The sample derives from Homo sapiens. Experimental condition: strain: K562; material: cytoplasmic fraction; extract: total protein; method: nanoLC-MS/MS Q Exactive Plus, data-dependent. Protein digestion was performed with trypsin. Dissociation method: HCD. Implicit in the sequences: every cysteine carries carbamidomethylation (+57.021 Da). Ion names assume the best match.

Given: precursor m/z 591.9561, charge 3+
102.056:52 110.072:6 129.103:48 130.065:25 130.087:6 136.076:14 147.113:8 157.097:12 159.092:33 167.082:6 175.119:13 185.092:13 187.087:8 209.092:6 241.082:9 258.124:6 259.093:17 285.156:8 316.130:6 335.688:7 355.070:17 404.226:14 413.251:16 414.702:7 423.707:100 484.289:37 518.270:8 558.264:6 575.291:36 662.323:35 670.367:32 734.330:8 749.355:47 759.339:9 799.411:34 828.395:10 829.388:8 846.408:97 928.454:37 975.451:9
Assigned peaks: 175.119 is y1 +R | 404.226 is y4 +GTA | 518.270 is y5 +N | 575.291 is y6 +G | 662.323 is y7 +S | 749.355 is y8 +S | 846.408 is y9 +P | 423.707 is y9++ | 975.451 is y10 +E | 413.251 is b5 | 484.289 is b6 +A | 670.367 is b7 +W | 335.688 is b7++ | 799.411 is b8 +E | 928.454 is b9 +E | 558.264 is y6-NH3 | 828.395 is y9-H2O | 829.388 is y9-NH3 | 414.702 is y9-H2O++ | 157.097 is int(PS-CO) | 167.082 is int(PS-H2O) | 185.092 is int(PS) | 241.082 is int(EE-H2O) | 258.124 is int(AW) | 259.093 is int(EE) | 285.156 is int(AAAA) | 316.130 is int(WE) | 102.056 is imm. E | 159.092 is imm. W
Interpretation: KAAAAAWEEPSSGNGTAR [99%]
PTMs: none; Mass error: +1.3 ppm; Explained intensity: 82%; Cleavages seen: 11 of 17; Protein match: Protein RCC2 (RCC2, Q9P258); Position in protein: 5-22; Species: Homo sapiens; Measured neutral mass: 1772.846 Da; Residues whose order the peaks leave open: K1-A5, G15-A17